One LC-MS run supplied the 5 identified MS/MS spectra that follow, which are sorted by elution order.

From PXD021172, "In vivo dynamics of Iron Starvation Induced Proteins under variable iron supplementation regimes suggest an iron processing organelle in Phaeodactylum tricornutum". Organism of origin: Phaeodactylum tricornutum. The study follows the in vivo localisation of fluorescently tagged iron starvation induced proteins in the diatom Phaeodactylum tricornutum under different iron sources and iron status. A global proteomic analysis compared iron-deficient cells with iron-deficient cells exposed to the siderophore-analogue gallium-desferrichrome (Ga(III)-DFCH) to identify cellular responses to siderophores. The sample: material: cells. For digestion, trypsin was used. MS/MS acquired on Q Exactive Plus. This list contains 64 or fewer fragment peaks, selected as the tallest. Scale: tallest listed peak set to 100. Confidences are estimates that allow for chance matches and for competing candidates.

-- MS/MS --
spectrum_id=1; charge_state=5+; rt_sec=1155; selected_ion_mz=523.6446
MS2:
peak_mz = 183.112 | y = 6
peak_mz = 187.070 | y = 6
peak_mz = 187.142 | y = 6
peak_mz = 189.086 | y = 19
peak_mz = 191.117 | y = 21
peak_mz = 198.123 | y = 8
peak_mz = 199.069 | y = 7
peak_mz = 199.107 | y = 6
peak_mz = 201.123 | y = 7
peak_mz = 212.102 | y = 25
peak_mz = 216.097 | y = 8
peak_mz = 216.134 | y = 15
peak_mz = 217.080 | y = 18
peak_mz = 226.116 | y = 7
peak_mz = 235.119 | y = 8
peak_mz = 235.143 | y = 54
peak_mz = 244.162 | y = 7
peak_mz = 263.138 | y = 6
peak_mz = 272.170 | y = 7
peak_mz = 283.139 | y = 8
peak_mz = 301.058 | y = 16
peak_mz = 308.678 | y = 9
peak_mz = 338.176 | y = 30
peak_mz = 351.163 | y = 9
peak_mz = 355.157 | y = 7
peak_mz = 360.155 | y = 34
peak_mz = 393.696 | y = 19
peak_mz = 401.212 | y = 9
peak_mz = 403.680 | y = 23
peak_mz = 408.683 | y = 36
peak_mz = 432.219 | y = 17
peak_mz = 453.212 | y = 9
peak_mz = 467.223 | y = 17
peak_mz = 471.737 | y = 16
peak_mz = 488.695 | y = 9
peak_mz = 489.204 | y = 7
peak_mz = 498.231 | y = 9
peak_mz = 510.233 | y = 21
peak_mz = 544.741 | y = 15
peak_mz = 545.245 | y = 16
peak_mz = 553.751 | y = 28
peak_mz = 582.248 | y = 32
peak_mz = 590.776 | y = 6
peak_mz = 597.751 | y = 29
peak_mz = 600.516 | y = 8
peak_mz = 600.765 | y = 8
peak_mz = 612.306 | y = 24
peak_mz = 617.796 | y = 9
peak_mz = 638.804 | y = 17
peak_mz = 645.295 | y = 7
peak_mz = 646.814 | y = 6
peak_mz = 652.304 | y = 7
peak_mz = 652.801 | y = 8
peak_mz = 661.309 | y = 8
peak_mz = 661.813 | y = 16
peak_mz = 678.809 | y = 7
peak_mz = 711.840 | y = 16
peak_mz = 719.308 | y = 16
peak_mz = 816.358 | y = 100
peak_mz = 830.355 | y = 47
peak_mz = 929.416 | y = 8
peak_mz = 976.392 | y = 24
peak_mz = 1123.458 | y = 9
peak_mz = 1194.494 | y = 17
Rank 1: SKPNAHDRDVNSVAFC[Carbamidomethyl]PHDEYR
Reliability: 99%
Molecular formula: C110H164N36O37S | Explained intensity: 44% | Bonds covered: 11 of 21 | Stretches of unproven order: S1-K2, P3-N11, Y21-R22
Peak assignments: {"338.176": "y2 +YR", "467.223": "y3 +E", "582.248": "y4 +D", "719.308": "y5 +H", "360.155": "y5²⁺", "816.358": "y6 +P", "408.683": "y6²⁺", "976.392": "y7 +C[Carbamidomethyl]", "488.695": "y7²⁺", "1123.458": "y8 +F", "1194.494": "y9 +A", "597.751": "y9²⁺", "216.134": "b2 +SK", "617.796": "b11²⁺", "661.309": "b12²⁺ +S", "198.123": "b2-H2O", "199.107": "b2-NH3", "652.304": "b12-H2O²⁺", "652.801": "b12-NH3²⁺", "212.102": "int(PN)", "235.119": "int(PH)", "283.139": "int(PNA)"}

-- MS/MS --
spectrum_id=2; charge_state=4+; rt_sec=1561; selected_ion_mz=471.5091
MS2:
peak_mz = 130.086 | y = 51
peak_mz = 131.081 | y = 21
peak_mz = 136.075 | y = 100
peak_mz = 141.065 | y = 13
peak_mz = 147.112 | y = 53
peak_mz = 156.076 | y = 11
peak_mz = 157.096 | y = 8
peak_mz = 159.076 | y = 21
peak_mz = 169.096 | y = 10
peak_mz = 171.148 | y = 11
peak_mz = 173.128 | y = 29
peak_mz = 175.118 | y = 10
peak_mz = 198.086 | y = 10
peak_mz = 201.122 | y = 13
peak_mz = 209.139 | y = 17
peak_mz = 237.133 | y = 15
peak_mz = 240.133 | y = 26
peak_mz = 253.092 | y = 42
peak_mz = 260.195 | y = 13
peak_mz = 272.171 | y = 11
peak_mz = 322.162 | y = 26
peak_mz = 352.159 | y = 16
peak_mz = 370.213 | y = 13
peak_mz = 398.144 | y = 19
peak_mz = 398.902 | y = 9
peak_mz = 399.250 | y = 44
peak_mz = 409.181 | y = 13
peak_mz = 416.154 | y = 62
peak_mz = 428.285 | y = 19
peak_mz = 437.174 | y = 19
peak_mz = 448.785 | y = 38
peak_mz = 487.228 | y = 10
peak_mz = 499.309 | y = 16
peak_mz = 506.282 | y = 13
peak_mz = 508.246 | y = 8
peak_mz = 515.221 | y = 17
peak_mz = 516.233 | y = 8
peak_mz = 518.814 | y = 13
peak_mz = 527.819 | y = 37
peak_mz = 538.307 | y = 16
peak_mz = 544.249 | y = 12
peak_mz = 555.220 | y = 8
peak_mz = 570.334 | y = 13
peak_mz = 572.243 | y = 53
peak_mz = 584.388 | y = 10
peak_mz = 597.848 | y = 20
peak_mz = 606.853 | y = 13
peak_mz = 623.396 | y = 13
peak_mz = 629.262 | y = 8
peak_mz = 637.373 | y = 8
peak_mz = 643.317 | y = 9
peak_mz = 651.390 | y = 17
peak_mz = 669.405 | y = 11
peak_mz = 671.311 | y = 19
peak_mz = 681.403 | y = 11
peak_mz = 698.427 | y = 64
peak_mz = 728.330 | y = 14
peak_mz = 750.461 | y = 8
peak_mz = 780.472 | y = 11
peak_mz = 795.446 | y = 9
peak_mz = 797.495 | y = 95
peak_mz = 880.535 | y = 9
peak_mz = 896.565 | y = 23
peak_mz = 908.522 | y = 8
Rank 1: YDHVGVGTGTVVNRPAIK
Reliability: 99%
Molecular formula: C83H135N25O25 | Explained intensity: 78% | Bonds covered: 14 of 17 | Stretches of unproven order: Y1-H3, P15-A16
Peak assignments: {"147.112": "y1 +K", "260.195": "y2 +I", "428.285": "y4 +PA", "584.388": "y5 +R", "698.427": "y6 +N", "797.495": "y7 +V", "399.250": "y7²⁺", "896.565": "y8 +V", "448.785": "y8²⁺", "499.309": "y9²⁺ +T", "527.819": "y10²⁺ +G", "606.853": "y12²⁺ +GT", "416.154": "b3 +YDH", "515.221": "b4 +V", "572.243": "b5 +G", "671.311": "b6 +V", "728.330": "b7 +G", "130.086": "y1-NH3", "681.403": "y6-NH3", "780.472": "y7-NH3", "518.814": "y10-H2O²⁺", "597.848": "y12-H2O²⁺", "398.144": "b3-H2O", "487.228": "a4", "544.249": "a5", "643.317": "a6", "131.081": "int(GT-CO)", "141.065": "int(GT-H2O)", "157.096": "int(VG)", "159.076": "int(GT)", "169.096": "int(PA)", "173.128": "int(TV-CO)", "201.122": "int(TV)", "209.139": "int(HV-CO)", "237.133": "int(HV)", "253.092": "int(DH)", "352.159": "int(DHV)", "409.181": "int(DHVG)", "136.075": "Y immonium"}

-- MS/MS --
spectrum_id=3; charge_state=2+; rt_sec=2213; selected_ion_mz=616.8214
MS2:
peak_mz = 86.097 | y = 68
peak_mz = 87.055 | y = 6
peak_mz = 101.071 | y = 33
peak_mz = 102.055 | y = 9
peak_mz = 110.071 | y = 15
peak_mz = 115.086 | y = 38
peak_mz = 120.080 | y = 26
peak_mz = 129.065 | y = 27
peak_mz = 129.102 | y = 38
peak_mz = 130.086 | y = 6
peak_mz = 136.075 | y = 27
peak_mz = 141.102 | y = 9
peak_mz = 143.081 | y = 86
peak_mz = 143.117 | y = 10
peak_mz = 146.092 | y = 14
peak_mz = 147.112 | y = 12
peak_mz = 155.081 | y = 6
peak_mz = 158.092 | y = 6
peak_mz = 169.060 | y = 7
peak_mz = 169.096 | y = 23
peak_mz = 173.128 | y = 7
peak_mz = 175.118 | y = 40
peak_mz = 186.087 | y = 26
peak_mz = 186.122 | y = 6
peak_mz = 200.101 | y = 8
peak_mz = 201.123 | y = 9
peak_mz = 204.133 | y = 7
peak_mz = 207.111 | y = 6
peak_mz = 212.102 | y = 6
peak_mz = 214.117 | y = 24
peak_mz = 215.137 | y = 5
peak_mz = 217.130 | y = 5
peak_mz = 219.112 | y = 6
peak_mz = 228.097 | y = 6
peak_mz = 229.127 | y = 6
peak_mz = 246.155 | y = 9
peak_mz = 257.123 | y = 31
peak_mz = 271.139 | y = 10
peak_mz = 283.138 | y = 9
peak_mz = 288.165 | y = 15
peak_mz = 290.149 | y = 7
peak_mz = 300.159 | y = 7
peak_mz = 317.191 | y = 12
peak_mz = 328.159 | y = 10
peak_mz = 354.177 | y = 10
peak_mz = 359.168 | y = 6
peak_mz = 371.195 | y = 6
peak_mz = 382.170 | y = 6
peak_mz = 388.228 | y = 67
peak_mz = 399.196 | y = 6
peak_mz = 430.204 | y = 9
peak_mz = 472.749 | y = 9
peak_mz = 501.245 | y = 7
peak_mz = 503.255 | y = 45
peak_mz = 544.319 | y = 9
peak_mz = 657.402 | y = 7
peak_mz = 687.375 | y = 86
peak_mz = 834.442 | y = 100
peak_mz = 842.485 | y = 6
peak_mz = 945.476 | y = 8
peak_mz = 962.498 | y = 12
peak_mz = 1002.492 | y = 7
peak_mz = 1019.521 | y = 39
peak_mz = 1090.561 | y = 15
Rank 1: AAAGQFALDAAAR
Reliability: 99%
Molecular formula: C53H85N17O17 | Explained intensity: 73% | Bonds covered: 10 of 12 | Stretches of unproven order: A7-L8
Peak assignments: {"175.118": "y1 +R", "246.155": "y2 +A", "317.191": "y3 +A", "388.228": "y4 +A", "503.255": "y5 +D", "687.375": "y7 +AL", "834.442": "y8 +F", "962.498": "y9 +Q", "1019.521": "y10 +G", "1090.561": "y11 +A", "143.081": "b2 +AA", "214.117": "b3 +A", "271.139": "b4 +G", "399.196": "b5 +Q", "158.092": "y1-NH3", "229.127": "y2-NH3", "300.159": "y6-NH3²⁺", "945.476": "y9-NH3", "472.749": "y9-H2O²⁺", "1002.492": "y10-NH3", "382.170": "b5-NH3", "115.086": "a2", "186.122": "a3", "129.065": "int(AG)", "186.087": "int(GQ)", "200.101": "int(AAG)", "219.112": "int(FA)", "257.123": "int(AGQ)", "328.159": "int(AAGQ)", "86.097": "L/I immonium", "101.071": "Q immonium", "120.080": "F immonium"}

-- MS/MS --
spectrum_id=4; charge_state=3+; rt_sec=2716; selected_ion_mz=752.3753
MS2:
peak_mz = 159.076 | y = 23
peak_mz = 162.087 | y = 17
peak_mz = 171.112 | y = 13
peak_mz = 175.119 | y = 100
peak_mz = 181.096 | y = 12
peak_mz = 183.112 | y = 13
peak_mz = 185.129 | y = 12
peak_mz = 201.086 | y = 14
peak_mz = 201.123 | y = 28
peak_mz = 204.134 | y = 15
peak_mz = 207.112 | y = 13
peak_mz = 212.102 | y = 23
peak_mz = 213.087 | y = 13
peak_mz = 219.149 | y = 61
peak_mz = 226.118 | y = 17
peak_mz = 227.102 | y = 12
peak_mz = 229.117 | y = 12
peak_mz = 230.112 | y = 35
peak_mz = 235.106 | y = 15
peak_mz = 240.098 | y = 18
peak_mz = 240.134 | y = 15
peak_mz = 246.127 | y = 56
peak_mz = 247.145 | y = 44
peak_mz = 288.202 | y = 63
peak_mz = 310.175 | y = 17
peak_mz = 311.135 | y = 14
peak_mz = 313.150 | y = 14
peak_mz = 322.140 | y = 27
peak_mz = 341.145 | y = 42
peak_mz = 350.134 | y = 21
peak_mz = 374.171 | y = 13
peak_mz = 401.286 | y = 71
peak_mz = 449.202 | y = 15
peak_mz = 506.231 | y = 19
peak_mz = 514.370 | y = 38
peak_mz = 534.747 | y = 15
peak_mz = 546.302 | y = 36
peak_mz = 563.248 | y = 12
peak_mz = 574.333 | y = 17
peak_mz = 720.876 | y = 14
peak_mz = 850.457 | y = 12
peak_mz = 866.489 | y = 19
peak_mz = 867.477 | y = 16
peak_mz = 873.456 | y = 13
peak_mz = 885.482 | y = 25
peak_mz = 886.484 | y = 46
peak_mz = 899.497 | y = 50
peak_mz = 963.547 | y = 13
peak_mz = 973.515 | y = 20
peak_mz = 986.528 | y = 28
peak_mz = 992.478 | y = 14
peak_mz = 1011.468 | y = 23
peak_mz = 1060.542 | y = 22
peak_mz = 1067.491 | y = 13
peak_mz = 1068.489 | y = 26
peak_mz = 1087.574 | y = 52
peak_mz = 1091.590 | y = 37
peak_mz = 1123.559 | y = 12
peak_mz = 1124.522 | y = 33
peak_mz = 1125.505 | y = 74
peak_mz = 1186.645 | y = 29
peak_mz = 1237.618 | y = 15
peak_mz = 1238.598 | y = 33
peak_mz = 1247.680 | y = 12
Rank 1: TGYAEVYADVVTSPNAAGKVDK
Reliability: 90%
Molecular formula: C99H155N25O35 | Explained intensity: 12% | Bonds covered: 6 of 21 | Stretches of unproven order: T1-G2, A4-V10, P14-K22
Peak assignments: {"899.497": "y9", "986.528": "y10 +S", "1087.574": "y11 +T", "1186.645": "y12 +V", "159.076": "b2 +TG", "322.140": "b3 +Y"}

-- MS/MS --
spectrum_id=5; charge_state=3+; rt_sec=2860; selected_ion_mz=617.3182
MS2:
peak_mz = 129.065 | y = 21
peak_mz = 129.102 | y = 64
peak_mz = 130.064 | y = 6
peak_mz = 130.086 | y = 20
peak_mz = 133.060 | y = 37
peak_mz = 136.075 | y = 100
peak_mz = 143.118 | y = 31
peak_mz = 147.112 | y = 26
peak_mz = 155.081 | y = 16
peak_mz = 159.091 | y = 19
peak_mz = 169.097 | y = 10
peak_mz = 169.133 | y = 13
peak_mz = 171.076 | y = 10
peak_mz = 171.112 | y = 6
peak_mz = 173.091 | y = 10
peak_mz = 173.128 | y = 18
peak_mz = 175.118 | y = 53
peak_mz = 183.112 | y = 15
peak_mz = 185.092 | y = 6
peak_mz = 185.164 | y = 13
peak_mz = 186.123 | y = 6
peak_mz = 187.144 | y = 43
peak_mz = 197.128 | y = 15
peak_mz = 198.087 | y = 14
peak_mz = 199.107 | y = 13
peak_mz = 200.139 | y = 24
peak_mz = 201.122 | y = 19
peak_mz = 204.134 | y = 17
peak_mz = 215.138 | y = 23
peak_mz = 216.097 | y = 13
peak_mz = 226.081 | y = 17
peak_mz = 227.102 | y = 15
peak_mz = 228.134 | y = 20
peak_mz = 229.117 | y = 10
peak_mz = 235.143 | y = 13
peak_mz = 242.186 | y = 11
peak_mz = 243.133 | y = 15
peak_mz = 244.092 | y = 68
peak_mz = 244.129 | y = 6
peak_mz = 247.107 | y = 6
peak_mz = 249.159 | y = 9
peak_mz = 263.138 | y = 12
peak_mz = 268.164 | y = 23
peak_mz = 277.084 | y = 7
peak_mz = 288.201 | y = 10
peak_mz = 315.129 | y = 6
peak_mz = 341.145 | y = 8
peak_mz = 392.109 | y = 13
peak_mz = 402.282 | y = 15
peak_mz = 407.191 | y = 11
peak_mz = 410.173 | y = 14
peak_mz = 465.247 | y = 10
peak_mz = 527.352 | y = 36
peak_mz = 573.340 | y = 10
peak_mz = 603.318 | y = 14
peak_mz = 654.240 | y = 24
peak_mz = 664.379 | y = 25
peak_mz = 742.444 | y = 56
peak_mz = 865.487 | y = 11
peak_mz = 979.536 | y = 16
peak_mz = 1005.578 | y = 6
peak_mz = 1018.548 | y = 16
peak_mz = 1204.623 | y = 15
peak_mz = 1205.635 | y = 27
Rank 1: YVM[Oxidation]EDVQNIGGTPGLIK
Reliability: 90%
Molecular formula: C81H132N20O27S | Explained intensity: 40% | Bonds covered: 7 of 16 | Stretches of unproven order: Y1-V2, E4-D5, V6-I9, G10-T12, P13-G14
Peak assignments: {"147.112": "y1 +K", "187.144": "y3²⁺ +LI", "527.352": "y5 +PG", "742.444": "y8 +GGT", "263.138": "b2 +YV", "410.173": "b3 +M[Oxidation]", "654.240": "b5 +ED", "129.102": "y1-H2O", "130.086": "y1-NH3", "242.186": "y2-H2O", "235.143": "a2", "198.087": "int(GGT-H2O)", "216.097": "int(GGT)", "228.134": "int(IGG)", "268.164": "int(PGL)", "392.109": "int(M[Oxidation]ED)", "136.075": "Y immonium"}